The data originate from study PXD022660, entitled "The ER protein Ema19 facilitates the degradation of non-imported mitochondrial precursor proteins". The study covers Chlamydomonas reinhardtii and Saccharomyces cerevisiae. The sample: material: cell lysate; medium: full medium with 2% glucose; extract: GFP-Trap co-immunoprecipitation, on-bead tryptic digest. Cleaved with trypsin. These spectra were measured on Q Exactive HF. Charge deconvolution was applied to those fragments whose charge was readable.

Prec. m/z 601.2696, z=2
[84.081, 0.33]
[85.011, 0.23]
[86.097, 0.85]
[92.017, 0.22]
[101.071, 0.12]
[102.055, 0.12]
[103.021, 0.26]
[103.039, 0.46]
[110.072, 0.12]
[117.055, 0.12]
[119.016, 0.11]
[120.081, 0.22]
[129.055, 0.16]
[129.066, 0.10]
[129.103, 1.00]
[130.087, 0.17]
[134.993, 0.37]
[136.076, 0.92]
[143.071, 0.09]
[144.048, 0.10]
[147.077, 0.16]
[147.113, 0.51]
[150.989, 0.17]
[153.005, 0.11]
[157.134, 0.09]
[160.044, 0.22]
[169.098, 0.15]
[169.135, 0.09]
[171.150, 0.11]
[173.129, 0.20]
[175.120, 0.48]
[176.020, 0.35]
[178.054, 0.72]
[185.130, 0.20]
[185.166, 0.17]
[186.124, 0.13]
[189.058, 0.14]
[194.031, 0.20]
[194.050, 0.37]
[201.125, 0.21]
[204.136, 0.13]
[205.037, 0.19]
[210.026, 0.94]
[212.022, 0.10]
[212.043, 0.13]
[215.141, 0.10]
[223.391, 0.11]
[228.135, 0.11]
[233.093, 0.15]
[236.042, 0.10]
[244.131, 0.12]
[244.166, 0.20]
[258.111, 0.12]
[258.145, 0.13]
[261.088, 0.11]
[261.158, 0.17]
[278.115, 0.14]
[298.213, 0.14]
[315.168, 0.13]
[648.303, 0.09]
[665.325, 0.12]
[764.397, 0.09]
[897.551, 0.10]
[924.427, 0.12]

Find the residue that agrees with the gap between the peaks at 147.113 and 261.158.
Observed difference: 114.045. Matching residue: asparagine (N). Residue mass: 114.043.

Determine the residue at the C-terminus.
Lysine, i.e. K.

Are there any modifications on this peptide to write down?
Affirmative: carbamidomethylation on C3.

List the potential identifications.
YNC[+57.0215]VQEFNK
Certainty: 0.99
Alternative assignments: none found

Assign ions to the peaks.
147.113 y1, 261.158 y2, 665.325 y5, 764.397 y6, 924.427 y7, 278.115 b2, 129.103 y1-H2O, 130.087 y1-NH3, 244.131 y2-NH3, 648.303 y5-NH3, 261.088 b2-NH3, 84.081 imm(K-NH3), 101.071 imm(Q), 102.055 imm(E), 120.081 imm(F), 136.076 imm(Y)

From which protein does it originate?
tRNA (guanine(10)-N(2))-methyltransferase (TRM11, Q12463, Saccharomyces cerevisiae), residues 386 to 394.

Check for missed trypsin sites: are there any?
The peptide contains none.

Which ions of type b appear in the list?
b2.